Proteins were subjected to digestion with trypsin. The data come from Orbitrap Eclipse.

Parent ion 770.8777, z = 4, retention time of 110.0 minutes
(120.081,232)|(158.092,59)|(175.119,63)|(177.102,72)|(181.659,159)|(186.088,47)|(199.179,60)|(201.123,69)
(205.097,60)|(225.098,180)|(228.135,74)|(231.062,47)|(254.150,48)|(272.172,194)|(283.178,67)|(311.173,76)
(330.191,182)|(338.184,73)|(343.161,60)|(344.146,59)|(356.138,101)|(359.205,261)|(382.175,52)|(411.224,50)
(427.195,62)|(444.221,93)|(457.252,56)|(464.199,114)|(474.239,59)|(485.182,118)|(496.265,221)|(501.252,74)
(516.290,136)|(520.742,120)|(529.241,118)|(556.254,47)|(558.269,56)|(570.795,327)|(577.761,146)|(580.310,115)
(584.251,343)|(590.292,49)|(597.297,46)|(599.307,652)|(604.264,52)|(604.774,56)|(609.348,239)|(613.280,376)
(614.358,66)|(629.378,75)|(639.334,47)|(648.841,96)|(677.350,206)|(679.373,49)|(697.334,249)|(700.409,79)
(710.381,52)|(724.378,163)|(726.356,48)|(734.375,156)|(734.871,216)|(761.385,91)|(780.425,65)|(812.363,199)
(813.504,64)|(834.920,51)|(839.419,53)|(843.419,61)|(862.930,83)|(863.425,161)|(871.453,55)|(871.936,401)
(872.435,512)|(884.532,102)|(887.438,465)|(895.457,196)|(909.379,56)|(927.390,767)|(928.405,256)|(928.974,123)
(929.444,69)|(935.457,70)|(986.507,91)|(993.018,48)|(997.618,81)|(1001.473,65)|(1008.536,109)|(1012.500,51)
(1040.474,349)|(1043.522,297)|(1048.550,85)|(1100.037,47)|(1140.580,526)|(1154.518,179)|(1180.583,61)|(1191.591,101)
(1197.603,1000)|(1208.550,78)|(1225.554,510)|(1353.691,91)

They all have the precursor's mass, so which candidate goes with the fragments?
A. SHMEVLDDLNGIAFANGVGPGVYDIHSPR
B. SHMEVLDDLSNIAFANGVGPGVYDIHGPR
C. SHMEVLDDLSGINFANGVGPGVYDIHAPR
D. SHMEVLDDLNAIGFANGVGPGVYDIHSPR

SHMEVLDDLNAIGFANGVGPGVYDIHSPR, option D.

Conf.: very high
Marked peaks:
  120.081 imm(F)
  158.092 y1-NH3
  175.119 y1
  177.102 internal-GF-CO
  186.088 internal-NA
  205.097 internal-GF
  225.098 b2
  228.135 internal-LN
  231.062 internal-DD
  254.150 internal-VGP
  272.172 y2
  311.173 internal-GVGP
  343.161 internal-DLN
  344.146 internal-LDD
  356.138 b3
  359.205 y3
  444.221 y7++
  464.199 b8++
  485.182 b4
  496.265 y4
  520.742 b9++
  529.241 internal-YDIH
  556.254 a5
  570.795 y10++
  577.761 b10++
  584.251 b5
  599.307 y11++
  609.348 y5
  613.280 b11++
  648.841 y12++
  677.350 y13++
  697.334 b6
  724.378 y6
  734.375 y14++
  734.871 y14++ 13C
  761.385 y15-NH3++
  812.363 b7
  843.419 y16++
  862.930 y17-H2O++
  863.425 y17-NH3++
  871.936 y17++
  872.435 y17++ 13C
  887.438 y7
  909.379 b8-H2O
  927.390 b8
  986.507 y8
  1012.500 y20-NH3++
  1040.474 b9
  1043.522 y9
  1140.580 y10
  1154.518 b10
  1180.583 y11-NH3
  1197.603 y11
  1225.554 b11
  1353.691 y13
Looks chimeric with: ILTAEEAKDYGIIDTVLEYR, charge 3, m/z 771.41; its peaks: y2 338.184, y4 580.310, y6 780.425, y7 895.457, y8 1008.536, b11 1191.591